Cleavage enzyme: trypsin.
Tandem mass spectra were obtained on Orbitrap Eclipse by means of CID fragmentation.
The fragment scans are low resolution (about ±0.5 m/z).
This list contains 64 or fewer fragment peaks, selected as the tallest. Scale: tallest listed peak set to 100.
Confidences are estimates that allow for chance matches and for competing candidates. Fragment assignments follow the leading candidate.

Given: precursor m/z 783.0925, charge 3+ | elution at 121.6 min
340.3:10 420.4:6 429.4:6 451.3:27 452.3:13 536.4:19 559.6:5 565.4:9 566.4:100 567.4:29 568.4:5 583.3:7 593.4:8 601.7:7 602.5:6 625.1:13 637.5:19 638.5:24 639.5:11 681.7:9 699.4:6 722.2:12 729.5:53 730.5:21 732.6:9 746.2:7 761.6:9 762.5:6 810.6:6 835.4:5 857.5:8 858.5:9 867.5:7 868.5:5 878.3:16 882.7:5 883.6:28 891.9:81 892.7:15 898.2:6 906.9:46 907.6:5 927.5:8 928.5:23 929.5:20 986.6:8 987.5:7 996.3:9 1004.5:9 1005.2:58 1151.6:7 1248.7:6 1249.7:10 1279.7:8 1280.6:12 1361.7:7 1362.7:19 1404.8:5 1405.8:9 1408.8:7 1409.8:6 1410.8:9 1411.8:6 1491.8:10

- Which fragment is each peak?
  451.3 is y1 +K[TMTpro], 566.4 is y2 +D, 729.5 is y3 +Y, 857.5 is y4 +Q, 986.6 is y5 +E, 878.3 is y13(2+), 906.9 is y14(2+) +G, 1004.5 is y16(2+) +PV, 340.3 is b3 +LIL, 536.4 is b5 +PV, 593.4 is b6 +G, 761.6 is b8 +PA, 559.6 is b12(2+), 1248.7 is b13 +M, 625.1 is b13(2+), 1361.7 is b14 +L, 681.7 is b14(2+), 746.2 is b15(2+) +E, 891.9 is b17(2+) +QY, 565.4 is a6, 567.4 is y2 13C, 730.5 is y3 13C

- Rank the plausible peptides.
    LILPVGPAGGNQMLEQYDK[TMTpro] (confidence 99%)

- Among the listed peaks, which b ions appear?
  b3, b5, b6, b8, b12, b13, b14, b15 and b17.

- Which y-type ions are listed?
  y1, y2, y3, y4, y5, y13, y14 and y16.

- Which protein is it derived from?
  Protein-L-isoaspartate(D-aspartate) O-methyltransferase (PCMT1, P22061), residues 179 to 197.